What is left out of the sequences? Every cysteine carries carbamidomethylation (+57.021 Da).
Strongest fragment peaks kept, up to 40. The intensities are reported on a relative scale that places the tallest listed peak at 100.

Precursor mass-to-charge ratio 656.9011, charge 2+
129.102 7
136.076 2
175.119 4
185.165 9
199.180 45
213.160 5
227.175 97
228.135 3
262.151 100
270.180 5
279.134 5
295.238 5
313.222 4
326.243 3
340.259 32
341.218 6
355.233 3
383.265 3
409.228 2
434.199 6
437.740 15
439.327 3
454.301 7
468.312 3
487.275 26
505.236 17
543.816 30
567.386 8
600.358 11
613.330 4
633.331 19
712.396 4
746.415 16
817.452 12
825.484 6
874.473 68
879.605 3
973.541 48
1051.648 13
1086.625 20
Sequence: LLIVGALKAGDSR
Probability: 99%
Also possible: none
Molecular formula: C58H105N17O17
Calculated mass: 1311.7874 Da
Bond coverage: 11 of 12
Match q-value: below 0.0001
Protein match: Soluble lytic murein transglycosylase SdpA (sdpA, A0A0H3C7P1)
Residues: 309-321
Taxon: Caulobacter vibrioides
Precursor neutral mass: 1311.788 Da
Marked peaks: y1 at 175.119, int IV-CO at 185.165, a2 at 199.180, int IV at 213.160, b2 at 227.175, int VGA at 228.135, y2 at 262.151, int IVG at 270.180, int ALK at 313.222, int LIV at 326.243, b3 at 340.259, int IVGA at 341.218, int LIVG at 383.265, y8++ at 409.228, y4 at 434.199, y9++ at 437.740, b4 at 439.327, y10++ at 487.275, y5 at 505.236, y11++ at 543.816, b6 at 567.386, y12++ at 600.358, y6 at 633.331, y7 at 746.415, y8 at 817.452, y9 at 874.473, b9 at 879.605, y10 at 973.541, b11 at 1051.648, y11 at 1086.625

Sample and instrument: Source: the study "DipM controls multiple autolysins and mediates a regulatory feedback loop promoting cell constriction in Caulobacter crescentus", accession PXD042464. The sample comes from Caulobacter vibrioides. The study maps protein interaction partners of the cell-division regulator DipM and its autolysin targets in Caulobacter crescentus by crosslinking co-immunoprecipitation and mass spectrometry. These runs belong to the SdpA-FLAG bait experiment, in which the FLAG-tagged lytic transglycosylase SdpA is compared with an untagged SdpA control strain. The protein sample was treated with trypsin for digestion. Instrument: Q Exactive Plus; fragmentation: HCD.